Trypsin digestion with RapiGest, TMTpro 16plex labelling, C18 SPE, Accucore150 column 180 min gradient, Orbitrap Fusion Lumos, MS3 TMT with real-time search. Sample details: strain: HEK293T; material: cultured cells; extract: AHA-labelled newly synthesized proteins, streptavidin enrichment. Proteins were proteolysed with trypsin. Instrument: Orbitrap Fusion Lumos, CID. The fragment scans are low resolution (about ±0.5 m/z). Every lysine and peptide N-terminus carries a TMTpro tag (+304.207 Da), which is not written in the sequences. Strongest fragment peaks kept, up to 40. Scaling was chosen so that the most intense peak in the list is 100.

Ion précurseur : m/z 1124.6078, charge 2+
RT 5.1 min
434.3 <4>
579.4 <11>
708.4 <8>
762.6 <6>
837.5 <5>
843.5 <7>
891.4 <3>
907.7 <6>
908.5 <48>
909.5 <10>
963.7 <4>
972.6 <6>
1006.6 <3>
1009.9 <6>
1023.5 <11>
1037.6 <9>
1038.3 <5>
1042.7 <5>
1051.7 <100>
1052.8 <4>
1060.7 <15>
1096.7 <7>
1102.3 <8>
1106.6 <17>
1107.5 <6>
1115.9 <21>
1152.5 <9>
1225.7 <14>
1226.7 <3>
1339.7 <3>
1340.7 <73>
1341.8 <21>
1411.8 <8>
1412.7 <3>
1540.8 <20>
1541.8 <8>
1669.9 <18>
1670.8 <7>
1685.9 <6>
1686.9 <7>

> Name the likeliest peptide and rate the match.
EETKEDAEEKQ - 99%

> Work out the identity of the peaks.
434.3 b1
579.4 y2
708.4 y3
837.5 y4
843.5 y9²⁺
891.4 y5-NH3
908.5 y5
909.5 y5+i
1006.6 y6-NH3
1023.5 y6
1051.7 b10²⁺
1096.7 b4
1115.9 p-H2O²⁺
1152.5 y7
1225.7 b5
1226.7 b5+i
1340.7 b6
1341.8 b6+i
1411.8 b7
1412.7 b7+i
1540.8 b8
1541.8 b8+i
1669.9 b9
1670.8 b9+i
1685.9 y9
1686.9 y9+i

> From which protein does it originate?
Ran-specific GTPase-activating protein (RANBP1, P43487), residues 191 to 201.